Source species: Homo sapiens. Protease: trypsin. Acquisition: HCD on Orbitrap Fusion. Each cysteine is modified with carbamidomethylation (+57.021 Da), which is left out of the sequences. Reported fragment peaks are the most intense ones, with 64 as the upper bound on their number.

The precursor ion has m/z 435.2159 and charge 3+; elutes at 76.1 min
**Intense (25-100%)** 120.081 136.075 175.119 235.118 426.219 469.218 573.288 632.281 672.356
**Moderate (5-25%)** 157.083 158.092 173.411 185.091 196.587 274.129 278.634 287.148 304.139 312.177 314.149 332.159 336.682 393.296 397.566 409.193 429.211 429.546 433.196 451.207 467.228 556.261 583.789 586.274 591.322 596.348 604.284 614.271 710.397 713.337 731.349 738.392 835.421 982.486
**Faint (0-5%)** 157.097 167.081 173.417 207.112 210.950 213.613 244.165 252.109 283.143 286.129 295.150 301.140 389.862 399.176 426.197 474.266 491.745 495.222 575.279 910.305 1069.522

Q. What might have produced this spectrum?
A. HPSFYVFNHR, probability 99%

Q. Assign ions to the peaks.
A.
imm(F)	120.08
imm(Y)	136.08
PS-CO internal	157.10
y1-NH3	158.09
PS-H2O internal	167.08
y1	175.12
PS internal	185.09
y3 2+	213.61
b2	235.12
NH internal	252.11
y4-NH3 2+	278.63
y4 2+	287.15
y2-NH3	295.15
b3-H2O	304.14
y2	312.18
PSF-H2O internal	314.15
PSF internal	332.16
y5 2+	336.68
FNH internal	399.18
y3-NH3	409.19
y3	426.22
prec-H2O 3+	429.21
prec-H2O 3+ isotope	429.55
b4-H2O	451.21
b4	469.22
y7 2+	491.75
PSFY internal	495.22
y4-NH3	556.26
y4	573.29
y9-NH3 2+	575.28
y9 2+	583.79
a5	604.28
b5-H2O	614.27
b5	632.28
y5	672.36
b6-H2O	713.34
b6	731.35
y6	835.42
y7	982.49
y8	1069.52

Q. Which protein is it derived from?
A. ER membrane protein complex subunit 5 (MMGT1, Q8N4V1), residues 87 to 96.